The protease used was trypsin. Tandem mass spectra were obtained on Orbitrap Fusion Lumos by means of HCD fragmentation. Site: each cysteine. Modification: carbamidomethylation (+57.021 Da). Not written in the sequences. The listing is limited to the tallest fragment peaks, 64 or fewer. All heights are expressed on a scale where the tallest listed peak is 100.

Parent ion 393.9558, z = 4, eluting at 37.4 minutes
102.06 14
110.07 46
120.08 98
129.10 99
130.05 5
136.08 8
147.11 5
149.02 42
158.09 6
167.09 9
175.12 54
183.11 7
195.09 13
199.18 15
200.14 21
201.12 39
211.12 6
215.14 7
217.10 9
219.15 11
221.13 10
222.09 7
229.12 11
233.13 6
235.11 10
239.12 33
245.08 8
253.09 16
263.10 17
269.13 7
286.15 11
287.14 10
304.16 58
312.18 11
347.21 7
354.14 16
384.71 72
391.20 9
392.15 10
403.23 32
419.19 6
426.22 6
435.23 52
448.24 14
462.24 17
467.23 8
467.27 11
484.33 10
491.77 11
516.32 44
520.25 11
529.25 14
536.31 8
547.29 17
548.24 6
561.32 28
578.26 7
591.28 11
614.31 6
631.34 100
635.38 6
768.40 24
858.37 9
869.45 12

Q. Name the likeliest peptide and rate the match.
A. AKFDELTHDLVER (very strong, 98%)

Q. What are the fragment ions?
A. E immonium 102.06, H immonium 110.07, F immonium 120.08, y1-17 158.09, y1 175.12, b2-17 183.11, b2 200.14, internal DL-28 201.12, internal TH-28 211.12, internal LT 215.14, internal DL 229.12, internal FD-28 235.11, internal TH 239.12, internal DE 245.08, internal HD 253.09, internal FD 263.10, y2-18 286.15, y2-17 287.14, y2 304.16, b3 347.21, internal THD 354.14, y6^2 384.71, internal KFD 391.20, internal FDE 392.15, y3 403.23, y7-18^2 426.22, y7^2 435.23, b4 462.24, internal LTHD 467.23, y8^2 491.77, y4 516.32, b9-18^2 520.25, b9^2 529.25, y9-18^2 547.29, b5 591.28, y5-17 614.31, y5 631.34, y6 768.40, y7 869.45

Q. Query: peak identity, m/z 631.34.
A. m/z 631.34 is y5: the last 5 residues (DLVER), charge 1+.

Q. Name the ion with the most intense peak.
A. The identity of the m/z 631.34 peak is y5: the last 5 residues (DLVER), charge 1+.